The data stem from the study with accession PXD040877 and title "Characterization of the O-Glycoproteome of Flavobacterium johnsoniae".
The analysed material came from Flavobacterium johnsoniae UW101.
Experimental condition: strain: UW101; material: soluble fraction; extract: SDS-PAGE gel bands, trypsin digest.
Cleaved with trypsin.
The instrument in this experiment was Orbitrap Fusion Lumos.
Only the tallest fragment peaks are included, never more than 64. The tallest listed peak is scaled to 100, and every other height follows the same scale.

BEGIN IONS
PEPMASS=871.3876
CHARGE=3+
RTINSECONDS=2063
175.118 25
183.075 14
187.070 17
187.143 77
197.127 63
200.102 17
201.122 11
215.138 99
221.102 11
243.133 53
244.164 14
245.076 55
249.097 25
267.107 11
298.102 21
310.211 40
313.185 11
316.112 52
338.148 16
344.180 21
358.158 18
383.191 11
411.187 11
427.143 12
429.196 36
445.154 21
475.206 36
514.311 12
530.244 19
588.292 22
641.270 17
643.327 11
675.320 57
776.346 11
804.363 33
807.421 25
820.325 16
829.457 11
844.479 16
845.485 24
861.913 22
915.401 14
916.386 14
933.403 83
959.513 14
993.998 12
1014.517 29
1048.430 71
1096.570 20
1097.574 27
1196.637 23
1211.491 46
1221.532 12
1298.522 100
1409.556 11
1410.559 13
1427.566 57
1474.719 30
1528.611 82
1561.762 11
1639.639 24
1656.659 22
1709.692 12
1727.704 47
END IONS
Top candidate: ITLEADEIAQTESYDEESLHM[Dioxidation]R
P(correct): 90%
Elemental formula: C108H170N28O45S; Precursor mass error: -7.1 ppm; Intensity explained: 75%; Cleavages seen: 16 of 21; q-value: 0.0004; Organism: Flavobacterium johnsoniae; Residues whose order the peaks leave open: I1-T2, L3-D6, E7-I8
Peak identities: 1298.52 y10 | 215.14 b2 | 933.40 y7 | 1528.61 y12 | 187.14 a2 | 1048.43 y8 | 197.13 b2-H2O | 675.32 y5 | 1427.57 y11 | 245.08 int. DE | 243.13 int. LE | 316.11 int. EAD | 1727.70 y14 | 1211.49 y9 | 310.21 b3-H2O | 475.21 y3 | 429.20 int. LEAD | 804.36 y6 | 175.12 y1 | 1639.64 y13-NH3 | 588.29 y4 | 1656.66 y13 | 344.18 int. TLE | 298.10 int. EAD-H2O | 445.15 int. EADE | 358.16 int. DEI | 200.10 int. AQ | 187.07 int. AD | 820.33 y13-NH3++ | 338.15 y2 | 915.40 y7-H2O | 1410.56 y11-H2O 13C | 1709.69 y14-H2O | 313.19 int. IAQ | 1409.56 y11-H2O | 643.33 b6 | 201.12 int. SL